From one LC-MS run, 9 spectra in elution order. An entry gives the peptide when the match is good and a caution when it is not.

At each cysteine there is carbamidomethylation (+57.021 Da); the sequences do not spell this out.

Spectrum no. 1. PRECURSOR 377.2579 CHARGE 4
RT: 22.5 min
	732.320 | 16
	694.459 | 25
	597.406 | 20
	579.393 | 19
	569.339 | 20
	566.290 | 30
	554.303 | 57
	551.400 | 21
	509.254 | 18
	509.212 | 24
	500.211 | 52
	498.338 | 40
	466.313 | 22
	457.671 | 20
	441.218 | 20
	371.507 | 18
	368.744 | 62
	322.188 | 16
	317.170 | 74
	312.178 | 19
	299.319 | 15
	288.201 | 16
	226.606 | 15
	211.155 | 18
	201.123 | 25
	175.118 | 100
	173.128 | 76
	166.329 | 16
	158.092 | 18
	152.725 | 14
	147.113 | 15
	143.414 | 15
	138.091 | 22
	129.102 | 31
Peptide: no confident match
Observed mass: 1505.002 Da

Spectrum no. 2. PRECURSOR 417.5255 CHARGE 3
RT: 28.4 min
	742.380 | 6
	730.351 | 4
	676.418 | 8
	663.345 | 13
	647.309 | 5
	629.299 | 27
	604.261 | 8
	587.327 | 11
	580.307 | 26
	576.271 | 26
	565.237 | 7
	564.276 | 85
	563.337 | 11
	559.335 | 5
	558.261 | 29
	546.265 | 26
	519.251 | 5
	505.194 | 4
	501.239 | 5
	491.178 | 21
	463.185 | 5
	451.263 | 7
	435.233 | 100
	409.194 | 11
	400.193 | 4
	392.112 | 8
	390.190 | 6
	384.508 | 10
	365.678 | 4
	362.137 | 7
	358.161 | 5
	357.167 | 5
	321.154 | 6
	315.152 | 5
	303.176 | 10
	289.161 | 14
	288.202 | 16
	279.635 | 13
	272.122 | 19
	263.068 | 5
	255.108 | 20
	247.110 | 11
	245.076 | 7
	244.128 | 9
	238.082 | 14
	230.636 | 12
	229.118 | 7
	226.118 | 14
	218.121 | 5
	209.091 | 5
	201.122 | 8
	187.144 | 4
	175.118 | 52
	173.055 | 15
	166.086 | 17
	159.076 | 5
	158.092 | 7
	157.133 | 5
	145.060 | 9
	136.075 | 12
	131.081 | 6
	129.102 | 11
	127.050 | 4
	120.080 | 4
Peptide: VM[Oxidation]DELAGTENR (fairly confident)
Intensity explained: 31% | Cleavages seen: 8 of 10 | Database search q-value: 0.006 | Taxon: Nitrososphaera viennensis | Observed mass: 1249.555 Da
Peak assignments:
158.092: y1-NH3
175.118: y1
247.110: b2
279.635: y5-H2O^2
289.161: y2
315.152: y6-H2O^2
358.161: internal-DEL
362.137: b3
392.112: internal-M[Oxidation]DE
400.193: y3-H2O
463.185: a4
491.178: b4
501.239: y4-H2O
505.194: internal-M[Oxidation]DEL
519.251: y4
558.261: y5-H2O
576.271: y5
604.261: b5
629.299: y6-H2O
647.309: y6
742.380: y7-H2O

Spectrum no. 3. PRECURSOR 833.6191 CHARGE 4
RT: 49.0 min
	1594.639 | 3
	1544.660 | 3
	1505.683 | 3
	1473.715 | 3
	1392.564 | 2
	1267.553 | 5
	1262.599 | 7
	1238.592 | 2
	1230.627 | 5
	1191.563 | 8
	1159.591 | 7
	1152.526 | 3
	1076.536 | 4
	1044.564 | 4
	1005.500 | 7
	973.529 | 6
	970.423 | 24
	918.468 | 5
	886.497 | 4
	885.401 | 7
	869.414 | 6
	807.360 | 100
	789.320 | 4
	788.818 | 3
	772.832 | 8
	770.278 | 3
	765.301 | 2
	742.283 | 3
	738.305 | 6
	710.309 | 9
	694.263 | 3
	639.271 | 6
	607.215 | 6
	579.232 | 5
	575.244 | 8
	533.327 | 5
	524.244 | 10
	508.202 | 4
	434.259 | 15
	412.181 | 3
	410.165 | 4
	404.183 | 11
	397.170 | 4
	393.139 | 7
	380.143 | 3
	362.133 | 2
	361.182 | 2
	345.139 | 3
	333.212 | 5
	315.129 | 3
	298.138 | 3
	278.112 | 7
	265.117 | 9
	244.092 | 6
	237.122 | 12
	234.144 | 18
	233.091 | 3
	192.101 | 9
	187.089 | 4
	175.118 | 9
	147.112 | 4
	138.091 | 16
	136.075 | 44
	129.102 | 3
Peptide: no peptide assigned
Observed mass: 3330.447 Da

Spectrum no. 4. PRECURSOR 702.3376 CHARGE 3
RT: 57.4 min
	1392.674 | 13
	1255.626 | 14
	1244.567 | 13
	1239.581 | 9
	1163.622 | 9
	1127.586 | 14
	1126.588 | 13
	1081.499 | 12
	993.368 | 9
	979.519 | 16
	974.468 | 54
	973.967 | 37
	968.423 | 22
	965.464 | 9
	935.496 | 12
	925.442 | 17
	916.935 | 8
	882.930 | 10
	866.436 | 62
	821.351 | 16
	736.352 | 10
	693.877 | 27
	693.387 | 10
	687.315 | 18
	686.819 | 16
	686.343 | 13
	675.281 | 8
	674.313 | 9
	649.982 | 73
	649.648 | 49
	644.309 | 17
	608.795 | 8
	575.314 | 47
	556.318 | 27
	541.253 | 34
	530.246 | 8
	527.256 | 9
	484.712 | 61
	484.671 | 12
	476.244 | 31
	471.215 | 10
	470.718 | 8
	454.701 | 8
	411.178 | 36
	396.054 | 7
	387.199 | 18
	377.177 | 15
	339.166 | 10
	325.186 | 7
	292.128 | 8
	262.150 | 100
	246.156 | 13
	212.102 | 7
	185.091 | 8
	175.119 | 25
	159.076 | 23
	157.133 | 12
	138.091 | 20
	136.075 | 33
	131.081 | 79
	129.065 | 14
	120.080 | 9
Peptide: unknown
Observed mass: 2103.991 Da

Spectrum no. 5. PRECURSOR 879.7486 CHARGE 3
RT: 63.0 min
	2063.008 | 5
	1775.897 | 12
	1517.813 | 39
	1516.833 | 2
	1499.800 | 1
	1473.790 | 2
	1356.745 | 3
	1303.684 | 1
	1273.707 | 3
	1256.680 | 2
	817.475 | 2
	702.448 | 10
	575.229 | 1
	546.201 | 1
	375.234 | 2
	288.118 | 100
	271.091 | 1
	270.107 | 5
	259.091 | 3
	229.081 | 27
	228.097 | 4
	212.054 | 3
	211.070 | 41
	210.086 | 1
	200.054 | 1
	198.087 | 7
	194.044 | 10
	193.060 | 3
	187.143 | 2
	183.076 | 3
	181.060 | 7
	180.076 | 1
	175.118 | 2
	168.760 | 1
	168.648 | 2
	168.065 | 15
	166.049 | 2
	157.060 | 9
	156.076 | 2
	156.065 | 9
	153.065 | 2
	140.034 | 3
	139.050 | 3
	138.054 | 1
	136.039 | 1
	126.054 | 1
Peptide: no reliable match
Observed mass: 2636.224 Da

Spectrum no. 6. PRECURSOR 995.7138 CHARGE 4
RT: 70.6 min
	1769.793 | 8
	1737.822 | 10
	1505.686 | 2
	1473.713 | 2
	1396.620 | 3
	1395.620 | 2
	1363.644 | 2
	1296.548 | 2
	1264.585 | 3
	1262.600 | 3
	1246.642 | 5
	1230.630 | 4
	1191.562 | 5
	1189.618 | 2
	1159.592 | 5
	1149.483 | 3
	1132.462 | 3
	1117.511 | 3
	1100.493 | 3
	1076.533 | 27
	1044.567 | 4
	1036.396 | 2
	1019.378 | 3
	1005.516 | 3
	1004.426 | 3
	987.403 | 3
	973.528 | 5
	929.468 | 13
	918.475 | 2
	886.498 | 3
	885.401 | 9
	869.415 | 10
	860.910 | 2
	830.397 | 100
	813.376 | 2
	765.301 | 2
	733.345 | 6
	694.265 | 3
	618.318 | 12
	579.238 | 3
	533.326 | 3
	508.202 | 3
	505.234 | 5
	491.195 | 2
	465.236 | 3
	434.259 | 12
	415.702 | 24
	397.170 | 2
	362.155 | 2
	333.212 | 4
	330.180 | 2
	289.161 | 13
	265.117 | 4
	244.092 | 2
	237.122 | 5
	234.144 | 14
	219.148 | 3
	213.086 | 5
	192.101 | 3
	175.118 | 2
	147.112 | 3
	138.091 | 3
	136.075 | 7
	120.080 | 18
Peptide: unidentified
Observed mass: 3978.826 Da

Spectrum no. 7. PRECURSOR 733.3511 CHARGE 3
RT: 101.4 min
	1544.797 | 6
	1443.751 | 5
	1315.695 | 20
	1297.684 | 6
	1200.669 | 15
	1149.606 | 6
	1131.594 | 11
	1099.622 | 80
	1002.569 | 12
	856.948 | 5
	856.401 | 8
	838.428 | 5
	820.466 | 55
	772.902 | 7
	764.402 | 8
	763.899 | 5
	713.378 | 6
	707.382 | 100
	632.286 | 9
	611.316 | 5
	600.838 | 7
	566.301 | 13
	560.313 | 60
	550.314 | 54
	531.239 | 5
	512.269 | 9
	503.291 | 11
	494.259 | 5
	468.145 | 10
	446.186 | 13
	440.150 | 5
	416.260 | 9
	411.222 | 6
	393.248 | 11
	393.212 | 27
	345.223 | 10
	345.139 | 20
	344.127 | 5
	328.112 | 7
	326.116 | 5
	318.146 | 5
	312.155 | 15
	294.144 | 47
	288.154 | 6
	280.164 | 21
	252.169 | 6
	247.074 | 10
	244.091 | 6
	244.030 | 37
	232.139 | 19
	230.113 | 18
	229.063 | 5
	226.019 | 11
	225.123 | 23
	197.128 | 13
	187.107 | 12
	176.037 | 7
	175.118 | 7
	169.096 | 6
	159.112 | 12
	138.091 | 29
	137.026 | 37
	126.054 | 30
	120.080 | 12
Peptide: unidentified
Observed mass: 2197.031 Da

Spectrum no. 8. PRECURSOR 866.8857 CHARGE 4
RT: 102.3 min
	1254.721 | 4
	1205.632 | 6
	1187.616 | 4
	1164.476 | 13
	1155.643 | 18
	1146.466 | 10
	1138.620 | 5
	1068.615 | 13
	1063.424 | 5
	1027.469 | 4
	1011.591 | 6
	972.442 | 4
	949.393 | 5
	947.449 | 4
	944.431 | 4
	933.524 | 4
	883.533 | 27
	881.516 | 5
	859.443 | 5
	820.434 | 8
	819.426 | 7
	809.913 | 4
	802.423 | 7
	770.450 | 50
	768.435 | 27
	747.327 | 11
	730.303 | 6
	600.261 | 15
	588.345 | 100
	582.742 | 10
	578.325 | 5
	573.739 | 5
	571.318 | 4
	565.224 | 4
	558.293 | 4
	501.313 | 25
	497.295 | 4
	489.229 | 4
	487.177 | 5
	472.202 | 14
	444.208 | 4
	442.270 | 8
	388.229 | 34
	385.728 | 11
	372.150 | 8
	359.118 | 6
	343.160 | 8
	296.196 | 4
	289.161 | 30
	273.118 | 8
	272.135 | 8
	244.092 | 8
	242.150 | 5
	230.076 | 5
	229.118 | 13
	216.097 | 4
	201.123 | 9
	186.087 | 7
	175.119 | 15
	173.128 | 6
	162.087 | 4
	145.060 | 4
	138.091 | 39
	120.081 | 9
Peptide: unassigned
Observed mass: 3463.514 Da

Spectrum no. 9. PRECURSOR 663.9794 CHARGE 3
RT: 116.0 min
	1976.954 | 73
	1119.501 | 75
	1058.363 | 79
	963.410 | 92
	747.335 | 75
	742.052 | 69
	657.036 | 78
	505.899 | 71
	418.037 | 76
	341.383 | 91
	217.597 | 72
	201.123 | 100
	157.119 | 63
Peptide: none found
Observed mass: 1988.916 Da

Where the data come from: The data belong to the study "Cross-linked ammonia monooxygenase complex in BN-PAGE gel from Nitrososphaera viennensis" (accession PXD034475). Organism(s): Nitrososphaera viennensis EN76. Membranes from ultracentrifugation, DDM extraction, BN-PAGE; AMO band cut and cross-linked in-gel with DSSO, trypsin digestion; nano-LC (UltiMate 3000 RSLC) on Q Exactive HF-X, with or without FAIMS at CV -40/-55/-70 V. The sample was digested using trypsin. MS2 fragmentation method: HCD.